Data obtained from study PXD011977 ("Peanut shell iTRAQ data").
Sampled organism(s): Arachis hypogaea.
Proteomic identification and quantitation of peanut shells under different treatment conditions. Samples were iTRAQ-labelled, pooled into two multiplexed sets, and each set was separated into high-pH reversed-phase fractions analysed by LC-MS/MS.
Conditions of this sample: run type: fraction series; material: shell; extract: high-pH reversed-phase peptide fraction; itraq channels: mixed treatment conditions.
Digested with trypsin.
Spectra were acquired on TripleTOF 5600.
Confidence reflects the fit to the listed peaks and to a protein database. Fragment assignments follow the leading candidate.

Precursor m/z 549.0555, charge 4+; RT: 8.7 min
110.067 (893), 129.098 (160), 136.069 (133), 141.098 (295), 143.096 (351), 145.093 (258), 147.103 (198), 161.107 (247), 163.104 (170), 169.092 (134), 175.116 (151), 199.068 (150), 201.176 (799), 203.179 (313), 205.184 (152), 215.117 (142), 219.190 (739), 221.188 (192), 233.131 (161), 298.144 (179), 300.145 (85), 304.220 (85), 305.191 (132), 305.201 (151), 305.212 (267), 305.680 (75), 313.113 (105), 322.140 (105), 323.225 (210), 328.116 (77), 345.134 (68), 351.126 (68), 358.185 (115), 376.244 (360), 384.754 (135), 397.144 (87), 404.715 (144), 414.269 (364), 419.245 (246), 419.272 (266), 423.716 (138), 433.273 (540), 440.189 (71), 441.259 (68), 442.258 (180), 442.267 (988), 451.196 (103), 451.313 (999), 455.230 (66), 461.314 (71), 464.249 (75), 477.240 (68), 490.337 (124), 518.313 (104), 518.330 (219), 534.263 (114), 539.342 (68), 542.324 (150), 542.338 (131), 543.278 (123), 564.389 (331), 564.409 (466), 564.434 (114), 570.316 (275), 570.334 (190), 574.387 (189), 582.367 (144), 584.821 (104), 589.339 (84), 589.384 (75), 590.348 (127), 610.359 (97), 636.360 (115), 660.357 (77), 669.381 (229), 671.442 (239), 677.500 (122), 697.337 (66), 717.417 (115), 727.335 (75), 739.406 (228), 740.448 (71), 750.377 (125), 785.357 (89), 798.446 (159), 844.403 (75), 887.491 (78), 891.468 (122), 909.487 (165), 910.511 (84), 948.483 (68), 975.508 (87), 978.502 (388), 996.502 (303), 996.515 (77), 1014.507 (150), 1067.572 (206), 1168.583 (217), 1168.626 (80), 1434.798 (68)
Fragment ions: intact tag 305.212; b3(2+) 305.680; b5-H2O(2+) 404.715; a1 414.269; b1 442.267; y1 451.313; b6(2+) 464.249; b8(2+) 543.278; y2 564.409; a3 582.367; y8(2+) 590.348; b3 610.359; b4 739.406; b6-H2O 909.487; b7-H2O 996.502; b7 1014.507; b9-H2O 1168.583
Peptide call: (+304.21)-HPAESTSATNESILK(+304.21)
Estimated confidence: 99%
Mods: an iTRAQ 8-plex tag on the N-terminus and an iTRAQ 8-plex tag on K15
Calculated monoisotopic mass: 2192.1898 Da
Error: +1.4 ppm
Observed mass: 2192.193 Da